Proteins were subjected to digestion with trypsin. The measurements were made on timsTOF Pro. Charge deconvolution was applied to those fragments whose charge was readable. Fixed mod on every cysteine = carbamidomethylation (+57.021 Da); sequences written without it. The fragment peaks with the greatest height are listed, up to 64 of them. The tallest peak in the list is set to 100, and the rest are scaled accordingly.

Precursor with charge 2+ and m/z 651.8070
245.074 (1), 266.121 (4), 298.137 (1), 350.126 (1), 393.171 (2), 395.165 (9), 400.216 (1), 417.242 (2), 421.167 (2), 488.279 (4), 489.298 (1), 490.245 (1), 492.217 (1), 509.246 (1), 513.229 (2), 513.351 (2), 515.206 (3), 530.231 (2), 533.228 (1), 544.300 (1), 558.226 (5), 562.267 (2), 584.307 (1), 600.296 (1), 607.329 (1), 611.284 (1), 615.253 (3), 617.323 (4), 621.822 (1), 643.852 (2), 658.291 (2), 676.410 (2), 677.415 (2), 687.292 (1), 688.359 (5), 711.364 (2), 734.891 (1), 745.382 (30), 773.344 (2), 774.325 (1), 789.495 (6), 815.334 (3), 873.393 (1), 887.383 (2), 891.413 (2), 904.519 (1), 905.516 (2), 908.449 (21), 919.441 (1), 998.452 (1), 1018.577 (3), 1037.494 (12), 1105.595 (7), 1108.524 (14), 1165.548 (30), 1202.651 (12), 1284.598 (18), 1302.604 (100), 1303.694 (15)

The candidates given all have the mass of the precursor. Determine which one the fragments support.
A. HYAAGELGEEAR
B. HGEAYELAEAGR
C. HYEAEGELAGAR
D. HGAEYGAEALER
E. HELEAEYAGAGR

Result: D, HGAEYGAEALER.

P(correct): 99%
Fragment assignments: 417.242 is y3; 488.279 is y4; 617.323 is y5; 688.359 is y6; 745.382 is y7; 908.449 is y8; 1037.494 is y9; 1108.524 is y10; 1165.548 is y11; 266.121 is b3; 395.165 is b4; 558.226 is b5; 615.253 is b6; 815.334 is b8; 400.216 is y3-NH3; 600.296 is y5-NH3; 891.413 is y8-NH3; 530.231 is a5; 1302.604 is prec; 421.167 is internal GAEY